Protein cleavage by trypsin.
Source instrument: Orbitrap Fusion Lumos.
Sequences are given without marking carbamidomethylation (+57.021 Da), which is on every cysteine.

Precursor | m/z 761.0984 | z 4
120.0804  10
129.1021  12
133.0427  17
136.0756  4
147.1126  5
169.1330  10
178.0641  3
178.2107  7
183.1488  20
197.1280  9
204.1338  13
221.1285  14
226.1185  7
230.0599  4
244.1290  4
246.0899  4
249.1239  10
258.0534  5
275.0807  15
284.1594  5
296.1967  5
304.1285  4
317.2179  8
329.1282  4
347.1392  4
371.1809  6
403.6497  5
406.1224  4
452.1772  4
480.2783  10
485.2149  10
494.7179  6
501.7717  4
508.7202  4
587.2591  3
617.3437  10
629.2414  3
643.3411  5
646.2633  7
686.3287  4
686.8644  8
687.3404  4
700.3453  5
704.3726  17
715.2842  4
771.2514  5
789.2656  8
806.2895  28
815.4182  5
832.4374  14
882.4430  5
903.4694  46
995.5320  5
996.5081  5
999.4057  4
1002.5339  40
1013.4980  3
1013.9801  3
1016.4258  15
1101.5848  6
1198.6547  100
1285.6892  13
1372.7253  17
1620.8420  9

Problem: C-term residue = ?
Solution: Lysine [K].

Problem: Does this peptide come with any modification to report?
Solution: No.

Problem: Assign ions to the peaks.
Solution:
- 120.0804: Imm-F
- 129.1021: y1-H2O
- 133.0427: Imm-C(cam)
- 136.0756: Imm-Y
- 147.1126: y1
- 169.1330: int(PV-CO)
- 197.1280: int(PV)
- 204.1338: y2
- 221.1285: int(TF-CO)
- 226.1185: b2-H2O
- 244.1290: b2
- 246.0899: int(NM)
- 249.1239: int(TF)
- 275.0807: int(CN)
- 284.1594: int(SPV)
- 296.1967: int(PVV)
- 317.2179: y3
- 329.1282: int(NMT-H2O)
- 347.1392: int(NMT)
- 403.6497: b6++
- 406.1224: int(CNM)
- 452.1772: b7++
- 480.2783: y4
- 485.2149: int(PICN)
- 501.7717: y9++
- 508.7202: b8++
- 617.3437: y5
- 629.2414: b5-NH3
- 643.3411: y12++
- 646.2633: b5
- 686.8644: y13++
- 687.3404: y6-NH3
- 704.3726: y6
- 789.2656: b6-NH3
- 806.2895: b6
- 832.4374: y7
- 903.4694: y8
- 999.4057: b8-NH3
- 1002.5339: y9
- 1016.4258: b8
- 1198.6547: y11
- 1285.6892: y12
- 1372.7253: y13
- 1620.8420: y15

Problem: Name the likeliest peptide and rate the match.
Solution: DKNQCCPICNMTFSSPVVAQSHYLGK
Estimated probability: 0.99

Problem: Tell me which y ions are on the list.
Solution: y1, y2, y3, y4, y5, y6, y7, y8, y9, y11, y12, y13 and y15.

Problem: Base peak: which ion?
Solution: m/z 1198.6547: y11, the last 11 residues (PVVAQSHYLGK), charge 1+.